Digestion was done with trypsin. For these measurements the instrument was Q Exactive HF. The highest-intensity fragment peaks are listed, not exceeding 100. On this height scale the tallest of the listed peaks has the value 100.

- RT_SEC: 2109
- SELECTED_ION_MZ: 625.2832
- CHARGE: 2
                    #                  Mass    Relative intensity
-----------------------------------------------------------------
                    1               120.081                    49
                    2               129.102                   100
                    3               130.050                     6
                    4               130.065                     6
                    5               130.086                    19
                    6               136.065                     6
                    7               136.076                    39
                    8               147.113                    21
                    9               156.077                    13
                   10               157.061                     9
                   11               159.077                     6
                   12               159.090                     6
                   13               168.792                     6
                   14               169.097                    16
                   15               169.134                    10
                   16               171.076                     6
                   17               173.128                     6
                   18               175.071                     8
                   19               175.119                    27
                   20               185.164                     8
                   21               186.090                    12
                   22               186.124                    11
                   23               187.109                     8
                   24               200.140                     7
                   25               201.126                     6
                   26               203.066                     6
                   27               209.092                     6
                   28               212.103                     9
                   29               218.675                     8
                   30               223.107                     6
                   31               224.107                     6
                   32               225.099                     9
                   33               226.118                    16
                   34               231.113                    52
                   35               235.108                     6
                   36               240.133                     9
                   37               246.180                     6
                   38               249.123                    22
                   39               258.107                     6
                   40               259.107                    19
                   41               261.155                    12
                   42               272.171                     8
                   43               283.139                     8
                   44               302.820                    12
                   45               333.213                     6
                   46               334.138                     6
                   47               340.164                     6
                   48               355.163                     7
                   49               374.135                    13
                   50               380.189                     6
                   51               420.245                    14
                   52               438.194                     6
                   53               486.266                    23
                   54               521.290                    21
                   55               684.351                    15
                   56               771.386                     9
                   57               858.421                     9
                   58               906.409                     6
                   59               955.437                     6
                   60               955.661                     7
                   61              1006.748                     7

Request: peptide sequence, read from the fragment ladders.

Converting the precursor at m/z 625.2832 (2+) to neutral mass gives 1248.552 Da.

With water plus a proton (19.018) as the starting point, the y ladder from the C-terminus reads:
y1 147.113: +128.095 = K
y2 246.180: +99.067 = V
y3 333.213: +87.033 = S
y4 420.245: +87.032 = S
y5 521.290: +101.045 = T
y6 684.351: +163.061 = Y
y7 771.386: +87.035 = S
y8 858.421: +87.035 = S
Taking the last y ion from MH+ leaves 391.14 = an open gap

Reading, N- to C-terminus: {391.14}SSYTSSVK (unresolved stretches are given as masses).

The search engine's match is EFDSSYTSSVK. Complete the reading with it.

391.14: EFD, 391.138 by calculation
Its calculated mass is 1248.551 Da, and the precursor gives 1248.552.

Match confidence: very strong
Marked peaks: y1 +K 147.11; y2 +V 246.18; y3 +S 333.21; y4 +S 420.25; y5 +T 521.29; y6 +Y 684.35; y7 +S 771.39; y8 +S 858.42; y1-H2O 129.10; y1-NH3 130.09; y9-H2O 955.44; b2-H2O 259.11; b3-H2O 374.14; a2 249.12; F immonium 120.08; Y immonium 136.08